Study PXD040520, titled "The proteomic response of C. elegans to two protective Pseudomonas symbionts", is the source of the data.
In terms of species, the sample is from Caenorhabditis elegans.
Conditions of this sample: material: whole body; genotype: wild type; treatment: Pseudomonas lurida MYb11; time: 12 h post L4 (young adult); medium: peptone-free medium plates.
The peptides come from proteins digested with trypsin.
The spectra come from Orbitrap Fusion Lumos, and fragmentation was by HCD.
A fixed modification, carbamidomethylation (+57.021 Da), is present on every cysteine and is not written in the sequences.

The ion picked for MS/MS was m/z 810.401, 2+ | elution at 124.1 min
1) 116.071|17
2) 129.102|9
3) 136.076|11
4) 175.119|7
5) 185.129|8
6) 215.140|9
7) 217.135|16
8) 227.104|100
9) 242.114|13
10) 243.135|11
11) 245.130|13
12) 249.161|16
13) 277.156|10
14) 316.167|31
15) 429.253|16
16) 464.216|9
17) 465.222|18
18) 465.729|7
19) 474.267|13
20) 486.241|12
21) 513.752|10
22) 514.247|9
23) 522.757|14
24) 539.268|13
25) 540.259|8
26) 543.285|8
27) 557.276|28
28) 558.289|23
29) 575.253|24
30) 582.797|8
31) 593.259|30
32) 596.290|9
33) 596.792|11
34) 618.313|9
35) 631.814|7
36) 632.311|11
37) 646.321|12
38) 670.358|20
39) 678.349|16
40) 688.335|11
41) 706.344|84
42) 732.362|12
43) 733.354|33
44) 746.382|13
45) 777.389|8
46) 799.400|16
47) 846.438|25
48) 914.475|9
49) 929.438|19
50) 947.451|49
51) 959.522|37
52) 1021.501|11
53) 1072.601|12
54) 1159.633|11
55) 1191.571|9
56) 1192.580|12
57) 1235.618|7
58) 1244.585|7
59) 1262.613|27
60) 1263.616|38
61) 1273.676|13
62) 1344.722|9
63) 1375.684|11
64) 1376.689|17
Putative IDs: {"YGDKEIPGSPFAIEP": 0.99}
Cleavages seen: 9 of 14
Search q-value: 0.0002
Protein match: Calponin-homology (CH) domain-containing protein (fln-1, U4PBJ9)
Protein positions: 2245-2259
Species: Caenorhabditis elegans
Peak annotations: [(116.071, "y1"), (914.475, "y9"), (464.216, "b4"), (593.259, "b5"), (706.344, "b6"), (947.451, "b9"), (522.757, "b10++"), (1191.571, "b11"), (596.290, "b11++"), (1262.613, "b12"), (631.814, "b12++"), (1375.684, "b13"), (227.104, "y2-H2O"), (558.289, "y5-H2O"), (799.400, "y8-H2O"), (575.253, "b5-H2O"), (929.438, "b9-H2O"), (465.222, "b9-H2O++"), (513.752, "b10-H2O++"), (514.247, "b10-NH3++"), (1244.585, "b12-H2O"), (678.349, "a6"), (185.129, "AI internal"), (215.140, "EI-CO internal"), (217.135, "PF-CO internal"), (242.114, "PGS internal"), (243.135, "EI internal"), (245.130, "PF internal"), (316.167, "PFA internal"), (429.253, "PFAI internal"), (486.241, "PGSPF internal"), (557.276, "PGSPFA internal"), (136.076, "Imm-Y"), (596.792, "b11++ M+1"), (632.311, "b12++ M+1"), (1192.580, "b11 M+1"), (1263.616, "b12 M+1"), (1376.689, "b13 M+1")]